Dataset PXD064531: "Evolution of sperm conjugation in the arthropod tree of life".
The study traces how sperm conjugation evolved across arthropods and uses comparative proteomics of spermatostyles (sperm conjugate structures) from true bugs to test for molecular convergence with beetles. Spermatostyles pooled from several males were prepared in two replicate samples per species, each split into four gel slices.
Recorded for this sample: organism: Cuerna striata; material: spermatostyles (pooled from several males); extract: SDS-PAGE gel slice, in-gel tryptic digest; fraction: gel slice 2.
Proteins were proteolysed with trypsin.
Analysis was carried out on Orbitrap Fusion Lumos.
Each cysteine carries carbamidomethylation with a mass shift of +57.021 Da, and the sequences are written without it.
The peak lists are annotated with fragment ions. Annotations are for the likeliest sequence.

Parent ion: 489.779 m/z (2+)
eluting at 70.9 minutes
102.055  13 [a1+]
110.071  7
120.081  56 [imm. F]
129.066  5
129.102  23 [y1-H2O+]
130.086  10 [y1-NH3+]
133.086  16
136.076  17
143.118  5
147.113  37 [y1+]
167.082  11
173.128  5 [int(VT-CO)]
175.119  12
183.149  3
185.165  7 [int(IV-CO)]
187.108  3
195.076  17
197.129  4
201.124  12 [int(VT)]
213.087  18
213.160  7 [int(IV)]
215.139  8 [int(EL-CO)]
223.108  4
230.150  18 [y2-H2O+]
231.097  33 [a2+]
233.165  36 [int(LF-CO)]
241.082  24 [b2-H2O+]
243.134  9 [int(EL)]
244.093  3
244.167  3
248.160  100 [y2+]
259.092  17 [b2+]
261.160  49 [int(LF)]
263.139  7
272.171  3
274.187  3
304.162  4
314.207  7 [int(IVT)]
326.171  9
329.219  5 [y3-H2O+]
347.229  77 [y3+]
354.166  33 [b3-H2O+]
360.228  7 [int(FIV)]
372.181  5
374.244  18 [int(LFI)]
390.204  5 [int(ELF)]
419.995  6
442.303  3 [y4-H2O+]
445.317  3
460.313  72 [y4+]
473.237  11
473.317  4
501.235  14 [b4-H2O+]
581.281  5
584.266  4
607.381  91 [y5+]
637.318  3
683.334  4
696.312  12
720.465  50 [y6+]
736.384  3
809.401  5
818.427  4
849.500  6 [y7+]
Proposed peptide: EELFIVTK
Estimated confidence: 99%
Mods: none
Monoisotopic mass: 977.5433 Da
Explained intensity: 79%
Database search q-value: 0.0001
Observed mass: 977.543 Da
Residues whose order the peaks leave open: none